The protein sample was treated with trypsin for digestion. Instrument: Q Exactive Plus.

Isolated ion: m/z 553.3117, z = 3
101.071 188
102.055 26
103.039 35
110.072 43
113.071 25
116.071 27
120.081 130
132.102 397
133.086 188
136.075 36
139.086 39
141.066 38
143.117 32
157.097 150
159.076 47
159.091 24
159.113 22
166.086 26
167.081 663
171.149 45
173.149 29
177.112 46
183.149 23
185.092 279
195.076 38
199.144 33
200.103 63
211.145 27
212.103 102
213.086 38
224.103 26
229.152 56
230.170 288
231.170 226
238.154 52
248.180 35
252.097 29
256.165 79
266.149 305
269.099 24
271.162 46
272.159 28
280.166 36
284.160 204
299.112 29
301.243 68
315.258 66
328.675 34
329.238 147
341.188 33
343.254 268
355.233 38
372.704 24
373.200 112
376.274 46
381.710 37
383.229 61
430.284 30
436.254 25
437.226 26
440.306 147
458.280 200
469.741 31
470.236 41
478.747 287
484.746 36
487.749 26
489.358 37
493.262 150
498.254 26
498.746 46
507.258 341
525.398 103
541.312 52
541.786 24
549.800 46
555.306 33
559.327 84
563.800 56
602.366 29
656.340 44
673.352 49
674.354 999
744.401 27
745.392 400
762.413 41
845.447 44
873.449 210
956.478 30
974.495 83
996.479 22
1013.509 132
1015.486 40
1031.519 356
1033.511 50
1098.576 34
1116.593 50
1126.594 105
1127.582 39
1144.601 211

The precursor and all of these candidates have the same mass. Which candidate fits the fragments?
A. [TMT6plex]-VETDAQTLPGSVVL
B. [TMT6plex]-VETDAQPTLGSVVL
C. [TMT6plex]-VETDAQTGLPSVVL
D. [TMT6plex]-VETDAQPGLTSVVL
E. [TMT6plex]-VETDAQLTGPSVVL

C = [TMT6plex]-VETDAQTGLPSVVL. A count of matched b and y ions gives 9 for A, 8 for B, 11 for C, 8 for D and 9 for E.

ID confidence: 0.99
Peak annotations: 101.071 is immonium Q, 102.055 is immonium E, 132.102 is y_1, 230.170 is intact tag, 231.170 is y_2, 266.149 is internal-PSV-H2O, 272.159 is internal-TGL, 284.160 is internal-PSV, 301.243 is a_1, 329.238 is b_1, 383.229 is internal-PSVV, 430.284 is a_2, 458.280 is b_2, 541.312 is b_3-H2O, 559.327 is b_3, 656.340 is b_4-H2O, 674.354 is b_4, 745.392 is b_5, 873.449 is b_6, 956.478 is b_7-H2O, 974.495 is b_7, 1013.509 is b_8-H2O, 1031.519 is b_8, 1126.594 is b_9-H2O, 1127.582 is b_9-NH3, 1144.601 is b_9